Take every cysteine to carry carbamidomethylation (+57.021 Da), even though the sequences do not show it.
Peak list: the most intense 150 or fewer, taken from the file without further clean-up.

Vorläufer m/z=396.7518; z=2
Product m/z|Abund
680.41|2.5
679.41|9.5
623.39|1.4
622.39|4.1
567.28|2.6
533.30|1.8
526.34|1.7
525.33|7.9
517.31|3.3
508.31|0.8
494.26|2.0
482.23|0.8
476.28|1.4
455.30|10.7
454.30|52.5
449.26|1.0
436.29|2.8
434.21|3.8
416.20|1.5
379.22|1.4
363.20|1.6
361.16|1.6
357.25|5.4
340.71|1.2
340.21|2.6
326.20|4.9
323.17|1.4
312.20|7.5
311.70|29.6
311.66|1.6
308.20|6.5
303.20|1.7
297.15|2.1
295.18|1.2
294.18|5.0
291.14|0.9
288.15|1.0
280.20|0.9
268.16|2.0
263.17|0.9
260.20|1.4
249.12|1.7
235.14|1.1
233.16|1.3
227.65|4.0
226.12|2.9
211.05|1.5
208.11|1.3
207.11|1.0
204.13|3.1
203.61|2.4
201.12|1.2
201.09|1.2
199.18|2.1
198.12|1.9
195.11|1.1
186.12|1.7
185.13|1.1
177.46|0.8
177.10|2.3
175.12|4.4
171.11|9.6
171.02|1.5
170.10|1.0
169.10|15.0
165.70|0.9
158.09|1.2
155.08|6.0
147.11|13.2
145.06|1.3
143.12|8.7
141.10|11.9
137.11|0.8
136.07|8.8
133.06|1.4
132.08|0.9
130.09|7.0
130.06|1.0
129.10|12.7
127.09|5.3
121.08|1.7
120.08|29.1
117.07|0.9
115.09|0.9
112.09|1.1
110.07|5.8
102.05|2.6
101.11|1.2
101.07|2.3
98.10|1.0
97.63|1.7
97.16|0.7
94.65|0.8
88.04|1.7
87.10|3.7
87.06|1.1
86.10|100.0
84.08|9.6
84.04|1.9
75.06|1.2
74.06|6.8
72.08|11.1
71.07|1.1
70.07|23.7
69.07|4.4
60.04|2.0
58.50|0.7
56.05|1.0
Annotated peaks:
147.11,y1
260.20,y2
357.25,y3
454.30,y4
227.65,y4++
525.33,y5
263.17,y5++
622.39,y6
311.70,y6++
679.41,y7
340.21,y7++
171.11,b2
268.16,b3
533.30,b6
129.10,y1-H2O
130.09,y1-NH3
436.29,y4-H2O
508.31,y5-NH3
143.12,a2
127.09,GP-CO internal
141.10,PA-CO internal
155.08,GP internal
169.10,PA internal
195.11,PP internal
226.12,GPA internal
308.20,PPL internal
323.17,GPAP internal
363.20,PAPP internal
476.28,PAPPL internal
70.07,imm(P)
84.08,imm(K-NH3)
86.10,imm(L/I)
101.11,imm(K)
71.07,imm(P) M+1
87.10,imm(L/I) M+1
170.10,PA internal M+1
312.20,y6++ M+1
340.71,y7++ M+1
455.30,y4 M+1
526.34,y5 M+1
623.39,y6 M+1
Candidate: IGPAPPLK
Est. probability: 0.99
Formula: C38H65N9O9
Matched intensity: 70%
Protein match: Multifunctional protein CAD (CAD, P27708)
Location: 1443-1450
Taxon: Homo sapiens
Specificity: one end was not made by the enzyme
Order not fixed by the main ion series: none

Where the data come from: The digesting enzyme was trypsin. The measurements used Q Exactive as the mass spectrometer and HCD for fragmentation.